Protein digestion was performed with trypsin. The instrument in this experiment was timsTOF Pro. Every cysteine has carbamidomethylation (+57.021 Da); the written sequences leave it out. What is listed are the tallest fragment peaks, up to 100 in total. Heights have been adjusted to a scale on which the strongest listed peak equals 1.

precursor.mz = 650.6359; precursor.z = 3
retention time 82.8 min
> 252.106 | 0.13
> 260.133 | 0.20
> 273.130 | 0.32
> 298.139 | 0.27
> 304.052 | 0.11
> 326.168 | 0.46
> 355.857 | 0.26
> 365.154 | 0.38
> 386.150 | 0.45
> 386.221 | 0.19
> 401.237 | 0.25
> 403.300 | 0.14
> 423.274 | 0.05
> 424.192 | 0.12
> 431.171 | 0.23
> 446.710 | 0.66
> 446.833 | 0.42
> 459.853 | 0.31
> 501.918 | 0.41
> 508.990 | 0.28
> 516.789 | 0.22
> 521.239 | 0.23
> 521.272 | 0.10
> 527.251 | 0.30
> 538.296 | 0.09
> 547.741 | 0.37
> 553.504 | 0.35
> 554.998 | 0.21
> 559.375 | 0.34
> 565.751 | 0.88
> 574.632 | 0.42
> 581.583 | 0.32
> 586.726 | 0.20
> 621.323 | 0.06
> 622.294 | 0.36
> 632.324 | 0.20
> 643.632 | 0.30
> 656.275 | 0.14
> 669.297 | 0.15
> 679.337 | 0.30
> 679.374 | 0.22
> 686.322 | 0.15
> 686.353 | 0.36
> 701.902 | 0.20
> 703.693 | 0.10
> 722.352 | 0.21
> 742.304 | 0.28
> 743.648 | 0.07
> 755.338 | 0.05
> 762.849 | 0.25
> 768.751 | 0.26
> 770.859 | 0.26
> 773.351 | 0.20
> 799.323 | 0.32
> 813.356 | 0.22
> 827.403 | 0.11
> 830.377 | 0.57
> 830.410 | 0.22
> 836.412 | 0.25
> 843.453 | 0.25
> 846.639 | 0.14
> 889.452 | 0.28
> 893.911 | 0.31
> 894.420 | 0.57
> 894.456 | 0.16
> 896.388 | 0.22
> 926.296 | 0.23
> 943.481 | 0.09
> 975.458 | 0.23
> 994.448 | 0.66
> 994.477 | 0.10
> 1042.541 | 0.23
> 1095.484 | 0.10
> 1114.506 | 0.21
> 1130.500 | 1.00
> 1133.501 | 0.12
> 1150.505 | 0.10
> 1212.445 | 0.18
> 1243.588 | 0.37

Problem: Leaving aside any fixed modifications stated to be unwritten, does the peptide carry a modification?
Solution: No, none.

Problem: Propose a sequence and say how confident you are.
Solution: YDLDSILHYGSNYFSR (confidence 99%)

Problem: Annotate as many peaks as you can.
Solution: 1130.500 -> y9, 565.751 -> y9++, 830.377 -> y7, 894.420 -> y15++ 13C, 1243.588 -> y10, 622.294 -> y10++, 893.911 -> y15++, 770.859 -> y13-H2O++, 836.412 -> y14++, 975.458 -> p++, 813.356 -> y7-NH3, 722.352 -> y12++, 773.351 -> y6, 669.297 -> y5-NH3, 686.322 -> y5, 827.403 -> y14-H2O++, 755.338 -> y6-H2O

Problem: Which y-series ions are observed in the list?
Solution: y5, y6, y7, y9, y10, y12, y14 and y15.

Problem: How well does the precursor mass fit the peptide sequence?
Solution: Using the theoretical m/z of 650.6391, one obtains an error of -5.0 ppm.

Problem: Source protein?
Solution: Metalloendopeptidase (LOC113071558, A0A6P6MVI5, Carassius auratus), residues 207 to 222 (not unique: other genes encoding it, 1).